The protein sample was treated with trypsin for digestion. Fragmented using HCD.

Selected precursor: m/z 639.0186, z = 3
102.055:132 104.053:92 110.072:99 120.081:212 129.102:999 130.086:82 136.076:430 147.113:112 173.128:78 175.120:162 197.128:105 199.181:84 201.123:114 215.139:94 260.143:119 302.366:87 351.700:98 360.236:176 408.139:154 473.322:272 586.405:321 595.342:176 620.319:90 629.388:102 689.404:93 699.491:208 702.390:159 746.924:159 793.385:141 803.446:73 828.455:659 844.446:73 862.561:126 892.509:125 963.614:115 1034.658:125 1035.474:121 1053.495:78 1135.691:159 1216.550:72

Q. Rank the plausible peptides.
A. MKYDEITATYLLLGRK, 99%

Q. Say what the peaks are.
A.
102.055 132 imm(E)
104.053 92 imm(M)
110.072 99 none
120.081 212 none
129.102 999 y1-H2O+
130.086 82 y1-NH3+
136.076 430 imm(Y)
147.113 112 y1+
173.128 78 none
175.120 162 none
197.128 105 int(IT-H2O)
199.181 84 none
201.123 114 none
215.139 94 int(IT)
260.143 119 b2+
302.366 87 none
351.700 98 none
360.236 176 y3+
408.139 154 int(YDE)
473.322 272 y4+
586.405 321 y5+
595.342 176 y15+++
620.319 90 none
629.388 102 none
689.404 93 y12++
699.491 208 y6+
702.390 159 none
746.924 159 y13++
793.385 141 none
803.446 73 none
828.455 659 y14++
844.446 73 none
862.561 126 y7+
892.509 125 y15++
963.614 115 y8+
1034.658 125 none
1035.474 121 b9-H2O+
1053.495 78 b9+
1135.691 159 y10+
1216.550 72 b10+